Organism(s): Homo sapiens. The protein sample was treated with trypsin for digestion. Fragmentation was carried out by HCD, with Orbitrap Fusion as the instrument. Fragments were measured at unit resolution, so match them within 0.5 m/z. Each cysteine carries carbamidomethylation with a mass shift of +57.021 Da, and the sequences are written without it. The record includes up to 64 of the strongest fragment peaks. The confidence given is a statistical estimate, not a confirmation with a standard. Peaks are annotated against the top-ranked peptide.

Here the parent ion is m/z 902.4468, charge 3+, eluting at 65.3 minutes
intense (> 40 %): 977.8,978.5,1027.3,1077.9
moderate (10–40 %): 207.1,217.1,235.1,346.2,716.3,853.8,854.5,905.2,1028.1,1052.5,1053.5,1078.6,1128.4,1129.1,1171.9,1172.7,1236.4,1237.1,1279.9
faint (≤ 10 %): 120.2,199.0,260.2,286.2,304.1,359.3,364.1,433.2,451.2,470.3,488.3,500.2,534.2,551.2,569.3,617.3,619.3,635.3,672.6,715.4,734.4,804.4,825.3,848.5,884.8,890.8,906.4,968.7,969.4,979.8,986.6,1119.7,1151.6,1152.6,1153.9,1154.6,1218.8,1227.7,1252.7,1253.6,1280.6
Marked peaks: y2 +LK at 260.2; y3 +V at 359.3; y4 +E at 488.3; y6 +GK[Acetyl] at 715.4; y16^2+ at 977.8; y17^2+ +V at 1027.3; y18^2+ +T at 1077.9; y19^2+ +T at 1128.4; y20^2+ +S at 1171.9; y21^2+ +E at 1236.4; b2 +FS at 235.1; b3 +E at 364.1; b4 +S at 451.2; y4-H2O at 470.3; b2-H2O at 217.1; b3-H2O at 346.2; b4-H2O at 433.2; b5-H2O at 534.2; b6-H2O at 635.3; a2 at 207.1; y22^2+ or b22^2+ at 1279.9; imm(F) at 120.2
Call: FSESTTVFTGQCFIDRNGK[Acetyl]EVLK (confidence 0.85) or something else (confidence 0.15)
Modifications: acetylation on K19 | Calculated monoisotopic mass: 2704.3167 Da | Cleavages seen: 10 of 22 | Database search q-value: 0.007 | Protein match: Avidin (AVD, P02701) | Location: 96-118 | Protein's organism: Gallus gallus | Observed mass: 2704.319 Da | Order not fixed by the main ion series: F1-S2, F8-N17, G18-K19, L22-K23